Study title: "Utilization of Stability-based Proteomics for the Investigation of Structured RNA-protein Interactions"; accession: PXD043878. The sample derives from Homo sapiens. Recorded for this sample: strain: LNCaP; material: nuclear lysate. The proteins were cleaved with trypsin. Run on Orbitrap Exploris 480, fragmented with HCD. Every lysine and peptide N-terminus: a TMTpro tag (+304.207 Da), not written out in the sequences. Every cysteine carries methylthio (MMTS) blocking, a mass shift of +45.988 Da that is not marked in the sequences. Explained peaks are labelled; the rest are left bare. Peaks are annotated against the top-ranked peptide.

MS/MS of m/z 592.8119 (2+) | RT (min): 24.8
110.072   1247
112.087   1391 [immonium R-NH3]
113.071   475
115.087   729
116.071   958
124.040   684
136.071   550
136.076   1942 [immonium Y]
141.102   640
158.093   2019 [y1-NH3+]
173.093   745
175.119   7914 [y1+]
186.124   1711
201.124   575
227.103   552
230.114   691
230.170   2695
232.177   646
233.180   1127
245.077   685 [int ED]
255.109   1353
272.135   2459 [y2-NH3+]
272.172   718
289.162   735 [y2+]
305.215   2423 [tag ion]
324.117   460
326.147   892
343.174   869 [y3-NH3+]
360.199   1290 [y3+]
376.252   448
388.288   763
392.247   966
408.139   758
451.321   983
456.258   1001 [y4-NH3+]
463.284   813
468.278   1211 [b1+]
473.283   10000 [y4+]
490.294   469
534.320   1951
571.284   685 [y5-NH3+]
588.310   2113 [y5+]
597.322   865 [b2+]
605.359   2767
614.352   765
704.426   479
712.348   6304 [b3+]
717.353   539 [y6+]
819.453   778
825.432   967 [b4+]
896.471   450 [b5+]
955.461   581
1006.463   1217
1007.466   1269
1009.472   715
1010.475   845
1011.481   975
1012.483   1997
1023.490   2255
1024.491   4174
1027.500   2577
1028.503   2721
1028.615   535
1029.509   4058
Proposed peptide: YEDIANR, secure, 99%
Modified residues: only the fixed ones; Elemental formula: C45[13C]7H82N12[15N]2O17; Calculated monoisotopic mass: 1183.6158 Da; Precursor error: -5.5 ppm; Bonds covered: 6 of 6; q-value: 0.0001; Specificity: one end was not made by the enzyme; Order not shown by the fragments: none